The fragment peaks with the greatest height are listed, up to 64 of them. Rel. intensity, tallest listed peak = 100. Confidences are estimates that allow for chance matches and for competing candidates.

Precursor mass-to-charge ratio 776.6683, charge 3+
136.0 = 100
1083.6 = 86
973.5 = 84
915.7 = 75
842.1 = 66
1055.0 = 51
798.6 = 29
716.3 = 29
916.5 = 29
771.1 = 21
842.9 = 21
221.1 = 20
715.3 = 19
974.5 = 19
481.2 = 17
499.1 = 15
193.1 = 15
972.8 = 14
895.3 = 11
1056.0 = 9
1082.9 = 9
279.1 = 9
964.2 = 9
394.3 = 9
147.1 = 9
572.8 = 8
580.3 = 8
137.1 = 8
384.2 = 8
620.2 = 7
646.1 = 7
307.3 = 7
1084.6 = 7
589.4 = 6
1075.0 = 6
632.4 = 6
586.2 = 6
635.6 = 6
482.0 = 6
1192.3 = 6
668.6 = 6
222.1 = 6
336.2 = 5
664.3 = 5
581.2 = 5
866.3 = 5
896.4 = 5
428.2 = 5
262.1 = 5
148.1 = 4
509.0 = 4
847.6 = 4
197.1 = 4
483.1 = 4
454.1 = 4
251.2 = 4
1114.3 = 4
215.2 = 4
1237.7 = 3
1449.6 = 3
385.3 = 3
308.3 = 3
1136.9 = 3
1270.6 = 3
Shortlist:
- YGYDFSSC[+57.0215]RPTVEGEVSSC[+57.0215]K - 0.99
Modifications: carbamidomethylation on C8 and carbamidomethylation on C19; Precursor mass error: -0.2 ppm; Protein's organism: Danio rerio; Measured neutral mass: 2326.983 Da
Peak identities:
y1 147.1
y3 394.3
y4 481.2
y5 580.3
y8 895.3
y14++ 798.6
y15++ 842.1
y16++ 915.7
y17++ 972.8
b2 221.1
b3 384.2
b4 499.1
b6-H2O 715.3
a2 193.1
b6-NH3 or y19-H2O+++ 716.3
imm Y 136.0
y4 isotope 482.0
y8 isotope 896.4

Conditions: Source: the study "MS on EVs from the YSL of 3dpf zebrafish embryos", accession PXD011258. Taxonomy: Danio rerio. Sample conditions: material: extracellular vesicles. The protein sample was treated with trypsin for digestion. MS instrument: LTQ Orbitrap | fragmentation: HCD. The fragment scans are low resolution (about ±0.5 m/z).